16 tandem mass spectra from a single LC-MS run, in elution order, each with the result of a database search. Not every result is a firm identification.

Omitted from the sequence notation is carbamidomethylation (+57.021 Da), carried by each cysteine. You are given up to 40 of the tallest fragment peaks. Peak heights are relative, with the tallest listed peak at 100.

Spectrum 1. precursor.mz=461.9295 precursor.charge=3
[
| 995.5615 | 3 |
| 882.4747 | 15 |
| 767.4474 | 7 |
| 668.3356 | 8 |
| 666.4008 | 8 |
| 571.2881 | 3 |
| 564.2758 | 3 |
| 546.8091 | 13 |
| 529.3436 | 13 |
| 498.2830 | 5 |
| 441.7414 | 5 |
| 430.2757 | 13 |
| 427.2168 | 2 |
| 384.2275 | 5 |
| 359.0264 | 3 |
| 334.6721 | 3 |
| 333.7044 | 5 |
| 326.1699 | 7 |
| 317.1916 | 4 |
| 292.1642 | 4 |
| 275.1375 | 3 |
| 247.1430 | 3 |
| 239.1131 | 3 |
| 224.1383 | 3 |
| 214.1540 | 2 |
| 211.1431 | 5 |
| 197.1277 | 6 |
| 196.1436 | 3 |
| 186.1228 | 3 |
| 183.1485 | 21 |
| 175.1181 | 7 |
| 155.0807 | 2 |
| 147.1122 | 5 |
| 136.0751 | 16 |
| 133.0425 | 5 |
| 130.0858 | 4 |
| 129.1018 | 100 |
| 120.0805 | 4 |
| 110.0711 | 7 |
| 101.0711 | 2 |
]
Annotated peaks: {"y1 +R": 175.1181, "y3 +AA": 317.1916, "y4 +I": 430.2757, "y5 +V": 529.3436, "y6 +H": 666.4008, "y6(2+)": 333.7044, "y7 +T": 767.4474, "y7(2+)": 384.2275, "y8 +D": 882.4747, "y8(2+)": 441.7414, "y9 +I": 995.5615, "y9(2+)": 498.2830, "y10(2+) +P": 546.8091, "b2 +YK": 292.1642, "b2-NH3": 275.1375, "internal PI-CO": 183.1485, "internal PI": 211.1431, "internal TH": 239.1131, "internal PID": 326.1699, "internal PIDT": 427.2168, "internal PIDTH": 564.2758, "Imm-H": 110.0711, "Imm-Y": 136.0751}
Suggested sequence: YKPIDTHVIAAR, 0.98
Precursor error: -0.3 ppm
Explained intensity: 53%
Backbone bonds with an ion: 9 of 11

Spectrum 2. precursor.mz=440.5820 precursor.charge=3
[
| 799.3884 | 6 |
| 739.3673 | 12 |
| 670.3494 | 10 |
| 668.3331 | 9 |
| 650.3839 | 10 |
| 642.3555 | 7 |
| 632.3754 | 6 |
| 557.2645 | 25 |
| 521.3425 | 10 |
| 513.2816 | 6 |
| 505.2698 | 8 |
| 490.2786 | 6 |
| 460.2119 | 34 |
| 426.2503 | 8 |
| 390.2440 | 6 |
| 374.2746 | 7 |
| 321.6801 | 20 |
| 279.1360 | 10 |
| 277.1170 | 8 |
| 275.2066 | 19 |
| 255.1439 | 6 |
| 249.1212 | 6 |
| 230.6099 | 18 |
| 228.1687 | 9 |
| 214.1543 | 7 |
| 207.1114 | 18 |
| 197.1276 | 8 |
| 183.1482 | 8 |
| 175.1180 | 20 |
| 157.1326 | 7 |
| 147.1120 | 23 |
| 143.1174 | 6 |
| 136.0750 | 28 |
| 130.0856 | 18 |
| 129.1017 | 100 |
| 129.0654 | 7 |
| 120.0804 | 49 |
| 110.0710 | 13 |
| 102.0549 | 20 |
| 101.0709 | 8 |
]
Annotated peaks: {"y1 +K": 147.1120, "y2 +K": 275.2066, "y3 +V": 374.2746, "y4 +F": 521.3425, "y5 +E": 650.3839, "b4": 460.2119, "b4(2+)": 230.6099, "b5 +P": 557.2645, "b5(2+)": 279.1360, "b6 +L": 670.3494, "b7 +E": 799.3884, "y1-H2O": 129.1017, "y1-NH3": 130.0856, "y5-H2O": 632.3754, "a6": 642.3555, "internal VK": 228.1687, "internal EF-CO": 249.1212, "internal EF": 277.1170, "Imm-E": 102.0549, "Imm-F": 120.0804}
Suggested sequence: STRDPLEFVKK, 0.99
Precursor error: -0.2 ppm
Explained intensity: 65%
Backbone bonds with an ion: 7 of 10

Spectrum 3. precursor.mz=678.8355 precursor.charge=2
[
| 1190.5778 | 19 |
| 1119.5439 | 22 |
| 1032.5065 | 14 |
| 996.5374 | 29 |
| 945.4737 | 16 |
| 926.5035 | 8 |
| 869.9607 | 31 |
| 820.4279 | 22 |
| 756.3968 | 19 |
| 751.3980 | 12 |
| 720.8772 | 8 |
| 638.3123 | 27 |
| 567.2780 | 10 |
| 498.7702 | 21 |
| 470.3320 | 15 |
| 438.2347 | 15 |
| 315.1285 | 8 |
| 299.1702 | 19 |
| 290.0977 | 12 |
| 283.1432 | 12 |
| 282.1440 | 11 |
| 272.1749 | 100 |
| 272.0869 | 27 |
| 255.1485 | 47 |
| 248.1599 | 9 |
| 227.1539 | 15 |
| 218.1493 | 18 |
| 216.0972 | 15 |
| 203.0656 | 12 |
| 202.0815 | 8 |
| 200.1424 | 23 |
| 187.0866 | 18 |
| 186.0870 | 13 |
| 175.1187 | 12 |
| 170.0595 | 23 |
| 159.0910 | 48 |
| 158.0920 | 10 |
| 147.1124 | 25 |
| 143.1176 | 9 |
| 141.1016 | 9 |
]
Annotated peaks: {"y1 +K": 147.1124, "y4 +PIL": 470.3320, "y9": 996.5374, "y9(2+)": 498.7702, "b2 +SD": 203.0656, "b3 +S": 290.0977, "b3-H2O": 272.0869}
Suggested sequence: SDSAPDQDAPILK, 0.90
Precursor error: -0.3 ppm
Explained intensity: 18%
Backbone bonds with an ion: 5 of 12

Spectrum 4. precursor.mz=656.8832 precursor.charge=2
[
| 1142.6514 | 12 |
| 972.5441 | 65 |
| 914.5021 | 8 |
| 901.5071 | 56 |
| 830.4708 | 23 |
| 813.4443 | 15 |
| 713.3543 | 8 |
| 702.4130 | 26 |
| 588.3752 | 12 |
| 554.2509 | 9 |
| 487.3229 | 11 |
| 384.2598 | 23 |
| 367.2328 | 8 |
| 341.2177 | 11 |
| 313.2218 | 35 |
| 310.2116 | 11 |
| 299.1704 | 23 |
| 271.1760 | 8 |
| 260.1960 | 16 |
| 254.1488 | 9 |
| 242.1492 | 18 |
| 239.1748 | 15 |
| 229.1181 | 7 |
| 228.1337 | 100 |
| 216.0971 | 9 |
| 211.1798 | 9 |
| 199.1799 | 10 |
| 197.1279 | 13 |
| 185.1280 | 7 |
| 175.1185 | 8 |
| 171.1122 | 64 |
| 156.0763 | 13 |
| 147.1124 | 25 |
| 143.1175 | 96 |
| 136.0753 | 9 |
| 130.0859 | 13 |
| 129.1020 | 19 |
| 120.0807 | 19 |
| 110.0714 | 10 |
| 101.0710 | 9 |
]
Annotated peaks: {"y1 +K": 147.1124, "y2 +L": 260.1960, "y4 +NL": 487.3229, "y5 +T": 588.3752, "y6 +N": 702.4130, "y7 +Q": 830.4708, "y8 +A": 901.5071, "y9 +A": 972.5441, "y11 +GL": 1142.6514, "b2 +GL": 171.1122, "b3 +G": 228.1337, "b4 +L": 341.2177, "y1-H2O": 129.1020, "y1-NH3": 130.0859, "y7-NH3": 813.4443, "a2": 143.1175, "a4": 313.2218, "internal LA": 185.1280, "internal NT": 216.0971, "internal GLA": 242.1492, "Imm-Q": 101.0710}
Suggested sequence: GLGLAAQNTNLLK, 0.99
Precursor error: +0.6 ppm
Explained intensity: 75%
Backbone bonds with an ion: 10 of 12

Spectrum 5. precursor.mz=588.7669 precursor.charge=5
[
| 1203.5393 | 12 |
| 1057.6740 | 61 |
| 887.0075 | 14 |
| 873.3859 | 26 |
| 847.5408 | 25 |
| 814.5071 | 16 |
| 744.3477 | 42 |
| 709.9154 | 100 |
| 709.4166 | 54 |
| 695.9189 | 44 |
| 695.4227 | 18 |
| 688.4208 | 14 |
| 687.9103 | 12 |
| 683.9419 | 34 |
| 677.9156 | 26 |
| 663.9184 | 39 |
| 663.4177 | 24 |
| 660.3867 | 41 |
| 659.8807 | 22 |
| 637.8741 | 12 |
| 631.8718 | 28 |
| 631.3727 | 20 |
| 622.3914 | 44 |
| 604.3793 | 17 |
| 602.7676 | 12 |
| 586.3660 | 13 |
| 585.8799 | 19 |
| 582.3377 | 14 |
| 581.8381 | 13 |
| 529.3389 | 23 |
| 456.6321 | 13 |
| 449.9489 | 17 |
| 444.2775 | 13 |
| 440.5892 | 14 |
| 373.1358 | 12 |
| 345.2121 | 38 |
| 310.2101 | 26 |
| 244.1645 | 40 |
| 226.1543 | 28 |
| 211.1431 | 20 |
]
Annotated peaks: {"y2 +PK": 244.1645, "y6": 622.3914, "y8 +PK": 847.5408, "y10 +PL": 1057.6740, "y10(2+)": 529.3389, "y11(2+) +L": 585.8799, "y13(2+) +PV": 683.9419, "b2 +KP": 226.1543, "b11(2+)": 582.3377, "b12(2+) +V": 631.8718, "b13(2+) +L": 688.4208, "b6-NH3": 604.3793, "internal PVL": 310.2101}
Suggested sequence: KPAVKPESTKPVLPTPVLPLPKPPALPK, 0.90
Precursor error: -0.2 ppm
Explained intensity: 35%
Backbone bonds with an ion: 10 of 27

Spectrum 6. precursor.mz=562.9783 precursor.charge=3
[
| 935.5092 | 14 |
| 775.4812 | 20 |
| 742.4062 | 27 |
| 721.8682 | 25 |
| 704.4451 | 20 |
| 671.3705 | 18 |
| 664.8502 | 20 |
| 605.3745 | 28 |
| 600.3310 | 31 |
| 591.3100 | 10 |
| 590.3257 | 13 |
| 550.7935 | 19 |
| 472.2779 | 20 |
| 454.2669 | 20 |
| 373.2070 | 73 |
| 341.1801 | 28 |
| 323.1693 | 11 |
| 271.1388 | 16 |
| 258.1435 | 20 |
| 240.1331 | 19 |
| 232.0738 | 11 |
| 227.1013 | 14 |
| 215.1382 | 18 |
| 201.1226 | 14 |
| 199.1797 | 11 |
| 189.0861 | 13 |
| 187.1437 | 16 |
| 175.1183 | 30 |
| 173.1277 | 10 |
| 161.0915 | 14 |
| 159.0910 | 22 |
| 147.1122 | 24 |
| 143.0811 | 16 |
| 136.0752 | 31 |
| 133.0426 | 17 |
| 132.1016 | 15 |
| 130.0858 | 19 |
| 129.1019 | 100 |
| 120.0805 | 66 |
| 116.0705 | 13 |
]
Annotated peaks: {"y1 +L": 132.1016, "b2 +KE": 258.1435, "b10(2+)": 550.7935, "b11(2+) +V": 600.3310, "b12(2+) +E": 664.8502, "b13(2+) +N": 721.8682, "b2-H2O": 240.1331, "Imm-F": 120.0805}
Suggested sequence: KEGFSNARPIVENLL, 0.90
Precursor error: +1.8 ppm
Explained intensity: 23%
Backbone bonds with an ion: 6 of 14

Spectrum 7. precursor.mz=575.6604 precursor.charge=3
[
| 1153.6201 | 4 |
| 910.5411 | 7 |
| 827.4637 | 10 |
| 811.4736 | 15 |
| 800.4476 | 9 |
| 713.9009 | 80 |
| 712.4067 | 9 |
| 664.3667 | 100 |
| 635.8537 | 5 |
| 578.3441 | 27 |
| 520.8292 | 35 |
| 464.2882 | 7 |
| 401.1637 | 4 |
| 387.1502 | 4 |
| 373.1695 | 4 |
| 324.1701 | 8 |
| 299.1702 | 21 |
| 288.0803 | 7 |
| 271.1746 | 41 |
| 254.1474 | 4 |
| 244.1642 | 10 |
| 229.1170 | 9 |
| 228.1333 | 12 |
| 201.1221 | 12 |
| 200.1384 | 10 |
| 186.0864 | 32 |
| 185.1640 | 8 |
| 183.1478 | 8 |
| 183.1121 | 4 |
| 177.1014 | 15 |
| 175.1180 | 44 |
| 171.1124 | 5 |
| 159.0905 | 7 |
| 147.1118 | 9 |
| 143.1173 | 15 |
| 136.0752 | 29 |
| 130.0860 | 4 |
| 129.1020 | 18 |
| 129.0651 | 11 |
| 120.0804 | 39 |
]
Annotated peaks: {"y1 +R": 175.1180, "y8(2+)": 464.2882, "y9(2+) +I": 520.8292, "y10(2+) +D": 578.3441, "y11(2+) +D": 635.8537, "y12(2+) +G": 664.3667, "y13(2+) +V": 713.9009, "y16(2+) +GGL": 827.4637, "b2 +AG": 129.0651, "b3 +G": 186.0864, "b4 +L": 299.1702, "y6-NH3": 712.4067, "y7-NH3": 811.4736, "y8-NH3": 910.5411, "a4": 271.1746, "internal GL-CO": 143.1173, "internal GL": 171.1124, "internal DI-CO": 201.1221, "internal GGL": 228.1333, "internal DI": 229.1170, "internal GDD": 288.0803, "internal VGDD": 387.1502, "internal GDDI": 401.1637}
Suggested sequence: AGGLVGDDIVVGIIRDR, 0.99
Precursor error: +0.7 ppm
Explained intensity: 73%
Backbone bonds with an ion: 10 of 16

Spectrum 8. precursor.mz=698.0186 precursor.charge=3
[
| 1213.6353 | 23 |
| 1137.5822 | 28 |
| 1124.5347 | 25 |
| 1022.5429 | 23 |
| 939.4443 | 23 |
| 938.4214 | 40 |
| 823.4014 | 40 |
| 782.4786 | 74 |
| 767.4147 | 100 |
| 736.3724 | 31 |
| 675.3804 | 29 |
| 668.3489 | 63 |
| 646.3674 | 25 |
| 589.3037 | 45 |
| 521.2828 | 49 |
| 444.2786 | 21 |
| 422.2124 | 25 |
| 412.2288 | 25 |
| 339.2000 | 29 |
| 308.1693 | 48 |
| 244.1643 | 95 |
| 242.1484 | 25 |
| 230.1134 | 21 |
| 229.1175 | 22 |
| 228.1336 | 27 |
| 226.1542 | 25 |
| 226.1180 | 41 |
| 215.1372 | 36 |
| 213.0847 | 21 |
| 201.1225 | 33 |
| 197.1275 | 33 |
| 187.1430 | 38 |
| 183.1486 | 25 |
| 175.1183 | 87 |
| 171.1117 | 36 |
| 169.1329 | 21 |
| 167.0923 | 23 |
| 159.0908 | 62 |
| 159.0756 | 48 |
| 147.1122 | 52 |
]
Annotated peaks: {"y1 +R": 175.1183, "y6": 589.3037, "y7 +F": 736.3724, "y8 +S": 823.4014, "y9 +D": 938.4214, "y11 +SV": 1124.5347, "b2 +TQ": 230.1134, "b2-NH3": 213.0847, "b11-NH3": 1137.5822}
Suggested sequence: TQGNILNNLSVDSFSANAAR, 0.90
Precursor error: -0.3 ppm
Explained intensity: 22%
Backbone bonds with an ion: 7 of 19

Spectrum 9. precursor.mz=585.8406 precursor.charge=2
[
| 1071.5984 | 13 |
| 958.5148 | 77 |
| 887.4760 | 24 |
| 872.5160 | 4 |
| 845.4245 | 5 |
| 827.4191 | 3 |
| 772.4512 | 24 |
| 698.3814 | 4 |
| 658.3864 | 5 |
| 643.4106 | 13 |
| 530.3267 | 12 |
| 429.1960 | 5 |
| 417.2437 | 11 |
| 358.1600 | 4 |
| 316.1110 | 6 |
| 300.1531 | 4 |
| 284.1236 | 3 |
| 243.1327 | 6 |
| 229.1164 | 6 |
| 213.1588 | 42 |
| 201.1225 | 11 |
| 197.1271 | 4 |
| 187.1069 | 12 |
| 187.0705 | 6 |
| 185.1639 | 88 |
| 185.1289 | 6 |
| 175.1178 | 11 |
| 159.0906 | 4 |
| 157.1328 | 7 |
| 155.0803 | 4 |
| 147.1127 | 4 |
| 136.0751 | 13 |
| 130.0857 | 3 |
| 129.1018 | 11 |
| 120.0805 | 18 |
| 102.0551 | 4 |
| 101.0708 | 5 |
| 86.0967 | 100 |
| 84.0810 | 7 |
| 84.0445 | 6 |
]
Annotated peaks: {"y3 +REI": 417.2437, "y4 +L": 530.3267, "y5 +L": 643.4106, "y6 +E": 772.4512, "y7 +D": 887.4760, "y8 +A": 958.5148, "y9 +L": 1071.5984, "b2 +VL": 213.1588, "y2-H2O": 243.1327, "a2": 185.1639, "internal LA-CO": 157.1328, "internal LA": 185.1289, "internal AD": 187.0705, "internal LAD": 300.1531, "internal ADE": 316.1110, "internal DEL": 358.1600, "internal LADE": 429.1960, "Imm-E-H2O": 84.0445, "Imm-L/I": 86.0967, "Imm-E": 102.0551}
Suggested sequence: VLADELLREI, 0.99
Precursor error: +0.9 ppm
Explained intensity: 77%
Backbone bonds with an ion: 7 of 9

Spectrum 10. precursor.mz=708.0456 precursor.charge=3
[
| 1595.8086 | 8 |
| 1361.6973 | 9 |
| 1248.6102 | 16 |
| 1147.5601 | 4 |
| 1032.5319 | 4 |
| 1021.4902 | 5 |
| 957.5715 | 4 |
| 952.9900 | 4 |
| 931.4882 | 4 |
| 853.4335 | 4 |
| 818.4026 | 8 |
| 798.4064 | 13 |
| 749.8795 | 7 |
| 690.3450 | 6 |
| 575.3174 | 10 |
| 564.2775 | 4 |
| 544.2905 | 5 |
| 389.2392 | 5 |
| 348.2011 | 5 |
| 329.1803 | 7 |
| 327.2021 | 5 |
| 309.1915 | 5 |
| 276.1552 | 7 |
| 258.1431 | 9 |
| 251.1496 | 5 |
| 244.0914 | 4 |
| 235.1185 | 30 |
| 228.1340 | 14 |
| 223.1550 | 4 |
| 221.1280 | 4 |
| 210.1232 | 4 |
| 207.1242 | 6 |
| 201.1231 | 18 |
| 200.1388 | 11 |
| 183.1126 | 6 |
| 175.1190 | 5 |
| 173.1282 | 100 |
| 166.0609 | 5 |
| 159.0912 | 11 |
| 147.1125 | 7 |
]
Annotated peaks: {"y1 +K": 147.1125, "y2 +E": 276.1552, "y3 +L": 389.2392, "y4 +W": 575.3174, "y5 +D": 690.3450, "y6 +Q": 818.4026, "y7 +I": 931.4882, "y8 +T": 1032.5319, "y9 +D": 1147.5601, "y10 +T": 1248.6102, "y11 +I": 1361.6973, "y12(2+) +H": 749.8795, "y13 +P": 1595.8086, "y13(2+)": 798.4064, "b2 +TV": 201.1231, "b3 +Q": 329.1803, "y2-H2O": 258.1431, "y16-NH3(2+)": 952.9900, "b2-H2O": 183.1126, "a2": 173.1282, "internal VQ-CO": 200.1388, "internal PH-CO": 207.1242, "internal HI-CO": 223.1550, "internal VQ": 228.1340, "internal PH": 235.1185, "internal QD": 244.0914, "internal HI": 251.1496, "internal VQV": 327.2021, "internal PHI": 348.2011, "internal PHITD": 564.2775, "Imm-W": 159.0912}
Suggested sequence: TVQVVPHITDTIQDWLEK, 0.99
Precursor error: +2.0 ppm
Explained intensity: 89%
Backbone bonds with an ion: 15 of 17

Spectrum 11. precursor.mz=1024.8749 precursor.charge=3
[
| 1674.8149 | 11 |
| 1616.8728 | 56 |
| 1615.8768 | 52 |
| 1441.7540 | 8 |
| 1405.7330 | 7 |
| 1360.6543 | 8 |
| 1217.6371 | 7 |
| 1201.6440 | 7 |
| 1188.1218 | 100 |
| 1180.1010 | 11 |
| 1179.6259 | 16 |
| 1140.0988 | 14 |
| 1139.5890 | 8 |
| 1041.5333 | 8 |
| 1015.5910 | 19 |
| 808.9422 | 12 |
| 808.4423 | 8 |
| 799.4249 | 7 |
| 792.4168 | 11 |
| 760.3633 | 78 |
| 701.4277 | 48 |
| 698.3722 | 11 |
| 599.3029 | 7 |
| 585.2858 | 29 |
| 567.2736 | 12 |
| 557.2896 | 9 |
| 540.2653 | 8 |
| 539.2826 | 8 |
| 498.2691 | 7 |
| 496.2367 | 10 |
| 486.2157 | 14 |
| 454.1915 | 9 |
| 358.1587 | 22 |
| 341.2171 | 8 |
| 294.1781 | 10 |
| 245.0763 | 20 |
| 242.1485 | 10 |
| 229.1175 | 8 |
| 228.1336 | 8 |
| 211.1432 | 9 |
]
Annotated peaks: {"y6": 701.4277, "y9 +KAD": 1015.5910, "y11 +AD": 1201.6440, "y13 +GF": 1405.7330, "y15 +PL": 1615.8768, "y15(2+)": 808.4423, "y19(2+)": 1041.5333, "y21(2+) +PV": 1139.5890, "y22(2+) +P": 1188.1218, "b2 +ED": 245.0763, "b3 +L": 358.1587, "b6 +VGA": 585.2858, "b7 +I": 698.3722, "y7-NH3": 799.4249, "b5-H2O": 496.2367, "b6-H2O": 567.2736, "a6": 557.2896, "internal IP": 211.1432, "internal VGA": 228.1336, "internal DL": 229.1175, "internal GAI": 242.1485, "internal PPV": 294.1781, "internal LVGA": 341.2171, "internal PPVGF": 498.2691, "y15(2+) 13C": 808.9422, "y21(2+) 13C": 1140.0988, "y15 13C": 1616.8728}
Suggested sequence: EDLVGAIPPVGFFDPLGFADKADSPTLKR, 0.90
Precursor error: +2.0 ppm
Explained intensity: 72%
Backbone bonds with an ion: 11 of 28

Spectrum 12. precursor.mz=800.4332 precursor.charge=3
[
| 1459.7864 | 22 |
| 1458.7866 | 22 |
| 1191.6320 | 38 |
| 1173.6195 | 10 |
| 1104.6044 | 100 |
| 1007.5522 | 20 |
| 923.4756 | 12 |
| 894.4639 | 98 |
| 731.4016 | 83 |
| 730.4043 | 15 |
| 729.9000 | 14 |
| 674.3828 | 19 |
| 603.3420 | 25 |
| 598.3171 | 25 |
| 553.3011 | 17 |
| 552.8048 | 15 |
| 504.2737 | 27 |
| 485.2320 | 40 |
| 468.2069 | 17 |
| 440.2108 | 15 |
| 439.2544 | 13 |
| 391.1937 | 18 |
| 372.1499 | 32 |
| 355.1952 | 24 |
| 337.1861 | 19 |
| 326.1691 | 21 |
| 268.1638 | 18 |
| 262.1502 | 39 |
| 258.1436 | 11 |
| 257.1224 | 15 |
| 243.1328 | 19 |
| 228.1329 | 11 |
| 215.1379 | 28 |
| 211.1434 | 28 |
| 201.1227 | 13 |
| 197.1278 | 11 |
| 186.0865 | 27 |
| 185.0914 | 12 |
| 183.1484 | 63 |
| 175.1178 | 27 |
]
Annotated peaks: {"y1 +R": 175.1178, "y2 +S": 262.1502, "y3 +E": 391.1937, "y4 +L": 504.2737, "y5 +V": 603.3420, "y6 +A": 674.3828, "y7 +G": 731.4016, "y8 +Y": 894.4639, "y9 +I": 1007.5522, "y10 +P": 1104.6044, "y10(2+)": 552.8048, "y11 +S": 1191.6320, "y14 +PGL": 1458.7866, "y14(2+)": 729.9000, "b2 +NA": 186.0865, "b3 +A": 257.1224, "b4 +D": 372.1499, "b5 +L": 485.2320, "b6 +I": 598.3171, "y11-H2O": 1173.6195, "b5-NH3": 468.2069, "b9-H2O": 923.4756, "internal PI-CO": 183.1484, "internal SP": 185.0914, "internal LT-H2O": 197.1278, "internal LS": 201.1227, "internal PI": 211.1434, "internal LT": 215.1379, "internal GAV": 228.1329, "internal LE": 243.1328, "internal GLS": 258.1436, "internal PGL": 268.1638, "internal PGLS": 355.1952, "y10(2+) 13C": 553.3011, "y14(2+) 13C": 730.4043, "y14 13C": 1459.7864}
Suggested sequence: NAADLILTEPGLSPIYGAVLESR, 0.99
Precursor error: +1.4 ppm
Explained intensity: 94%
Backbone bonds with an ion: 17 of 22

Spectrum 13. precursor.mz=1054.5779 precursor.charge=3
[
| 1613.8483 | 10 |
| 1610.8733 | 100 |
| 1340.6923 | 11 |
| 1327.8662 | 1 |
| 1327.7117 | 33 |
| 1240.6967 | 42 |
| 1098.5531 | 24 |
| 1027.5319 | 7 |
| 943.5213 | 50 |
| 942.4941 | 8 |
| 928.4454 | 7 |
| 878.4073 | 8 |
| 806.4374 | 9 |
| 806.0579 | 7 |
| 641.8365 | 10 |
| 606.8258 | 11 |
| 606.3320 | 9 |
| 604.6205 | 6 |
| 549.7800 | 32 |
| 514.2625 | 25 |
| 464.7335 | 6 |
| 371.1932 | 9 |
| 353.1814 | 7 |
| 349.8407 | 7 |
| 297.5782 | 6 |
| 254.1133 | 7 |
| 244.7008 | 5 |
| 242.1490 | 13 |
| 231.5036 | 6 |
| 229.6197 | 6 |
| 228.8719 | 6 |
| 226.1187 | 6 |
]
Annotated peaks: {"y9": 943.5213, "y12 +PSL": 1240.6967, "y13 +S": 1327.7117, "y16 +PSV": 1610.8733, "b9": 928.4454, "b10 +V": 1027.5319, "b11 +A": 1098.5531, "b3-H2O": 254.1133, "internal LAG": 242.1490, "internal PSSV": 371.1932}
Suggested sequence: SPSSVGWQVVALAGIVPSVSPSLPTGTAILDR, 0.55; alternatively something unlisted, 0.45

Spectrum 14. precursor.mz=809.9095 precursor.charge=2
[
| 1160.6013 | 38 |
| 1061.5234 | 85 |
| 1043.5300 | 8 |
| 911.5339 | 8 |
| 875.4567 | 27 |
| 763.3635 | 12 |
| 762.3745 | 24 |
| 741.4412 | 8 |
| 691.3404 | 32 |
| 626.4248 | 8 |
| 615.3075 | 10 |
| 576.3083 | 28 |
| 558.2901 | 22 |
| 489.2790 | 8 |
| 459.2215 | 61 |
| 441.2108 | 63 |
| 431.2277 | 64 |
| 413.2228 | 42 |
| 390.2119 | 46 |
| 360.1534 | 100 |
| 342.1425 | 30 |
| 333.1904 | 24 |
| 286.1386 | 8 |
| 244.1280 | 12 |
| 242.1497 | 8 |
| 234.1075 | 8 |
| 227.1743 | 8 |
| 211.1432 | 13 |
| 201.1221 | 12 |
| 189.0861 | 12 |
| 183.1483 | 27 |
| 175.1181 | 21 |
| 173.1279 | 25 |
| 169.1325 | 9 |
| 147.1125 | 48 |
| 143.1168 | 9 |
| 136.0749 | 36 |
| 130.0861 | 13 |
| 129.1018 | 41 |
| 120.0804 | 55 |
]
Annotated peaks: {"y1 +K": 147.1125, "y2 +W": 333.1904, "y3 +G": 390.2119, "y4 +V": 489.2790, "y5 +S": 576.3083, "y6 +D": 691.3404, "y7 +A": 762.3745, "y8 +L": 875.4567, "y10 +GE": 1061.5234, "b3 +[Gln->pyro-Glu]-QFT": 360.1534, "b4 +V": 459.2215, "b5 +V": 558.2901, "b6 +G": 615.3075, "y1-H2O": 129.1018, "y1-NH3": 130.0861, "b3-H2O": 342.1425, "b4-H2O": 441.2108, "a4": 431.2277, "internal TV-CO": 173.1279, "internal TV": 201.1221, "internal SVG": 244.1280, "internal VGE": 286.1386, "Imm-F": 120.0804}
Suggested sequence: [Gln->pyro-Glu]-QFTVVGELADSVGWK, 0.99
Precursor error: +0.4 ppm
Explained intensity: 75%
Backbone bonds with an ion: 12 of 14

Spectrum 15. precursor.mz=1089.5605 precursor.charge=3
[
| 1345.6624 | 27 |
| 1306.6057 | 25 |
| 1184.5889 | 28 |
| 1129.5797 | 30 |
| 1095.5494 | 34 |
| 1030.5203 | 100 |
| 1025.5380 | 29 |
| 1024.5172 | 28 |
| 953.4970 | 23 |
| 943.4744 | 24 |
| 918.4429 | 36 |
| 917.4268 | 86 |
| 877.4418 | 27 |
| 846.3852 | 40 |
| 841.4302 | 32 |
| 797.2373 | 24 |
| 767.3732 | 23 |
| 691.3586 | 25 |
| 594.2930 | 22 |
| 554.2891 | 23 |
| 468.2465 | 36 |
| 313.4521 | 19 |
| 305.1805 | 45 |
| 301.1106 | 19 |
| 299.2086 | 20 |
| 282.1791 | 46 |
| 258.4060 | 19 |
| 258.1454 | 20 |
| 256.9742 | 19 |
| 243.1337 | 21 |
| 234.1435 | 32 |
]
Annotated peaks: {"y2 +SK": 234.1435, "y3 +A": 305.1805, "y4 +Y": 468.2465, "y7 +SQY": 846.3852, "y8 +A": 917.4268, "y9 +I": 1030.5203, "y10 +V": 1129.5797, "y12 +SE": 1345.6624, "b3 +SGI": 258.1454, "b11": 1184.5889, "internal LAP": 282.1791, "internal PLASNA": 554.2891, "internal PFYVS": 594.2930}
Suggested sequence: SGISPFYVSFVLAPLASNASEVIASQYYASK, 0.90
Precursor error: +1.5 ppm
Explained intensity: 54%
Backbone bonds with an ion: 10 of 30

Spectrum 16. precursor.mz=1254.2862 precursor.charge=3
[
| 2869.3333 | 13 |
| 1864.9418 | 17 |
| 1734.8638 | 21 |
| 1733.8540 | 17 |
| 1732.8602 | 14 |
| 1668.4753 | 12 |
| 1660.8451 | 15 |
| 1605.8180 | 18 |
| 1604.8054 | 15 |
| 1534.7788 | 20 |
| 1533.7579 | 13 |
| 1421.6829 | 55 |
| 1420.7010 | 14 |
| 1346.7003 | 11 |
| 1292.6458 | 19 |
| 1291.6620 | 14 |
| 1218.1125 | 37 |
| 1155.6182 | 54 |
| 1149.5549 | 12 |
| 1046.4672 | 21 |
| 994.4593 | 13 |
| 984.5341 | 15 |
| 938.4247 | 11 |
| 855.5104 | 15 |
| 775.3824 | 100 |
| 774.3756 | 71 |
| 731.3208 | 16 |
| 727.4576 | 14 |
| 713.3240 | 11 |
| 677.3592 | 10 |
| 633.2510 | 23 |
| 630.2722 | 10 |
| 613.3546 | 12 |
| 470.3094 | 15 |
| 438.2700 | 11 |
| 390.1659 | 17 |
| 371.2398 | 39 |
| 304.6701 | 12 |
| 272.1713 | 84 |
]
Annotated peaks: {"y2 +PR": 272.1713, "y3 +V": 371.2398, "y4 +V": 470.3094, "y7 +SAV": 727.4576, "y9 +GA": 855.5104, "y10 +E": 984.5341, "y12 +CF": 1291.6620, "y13 +E": 1420.7010, "y14 +I": 1533.7579, "y15 +A": 1604.8054, "y17 +GA": 1732.8602, "b10": 1046.4672, "internal PVLQ": 438.2700, "internal PKDDSS": 630.2722, "y15 13C": 1605.8180, "y17 13C": 1733.8540, "y17 13C2": 1734.8638}
Suggested sequence: TVDPKDDSSTPVLQLETAMGAAIECFEGASAVVVPR, 0.90
Precursor error: +0.9 ppm
Explained intensity: 38%
Backbone bonds with an ion: 12 of 35

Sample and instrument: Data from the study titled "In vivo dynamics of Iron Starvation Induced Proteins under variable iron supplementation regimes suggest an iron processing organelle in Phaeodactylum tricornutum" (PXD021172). This one is from Phaeodactylum tricornutum. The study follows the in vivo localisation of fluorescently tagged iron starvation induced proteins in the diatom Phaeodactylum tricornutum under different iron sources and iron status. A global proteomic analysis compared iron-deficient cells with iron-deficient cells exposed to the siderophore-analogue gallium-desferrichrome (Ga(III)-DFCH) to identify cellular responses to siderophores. The peptides result from digestion with trypsin. MS instrument: Q Exactive Plus.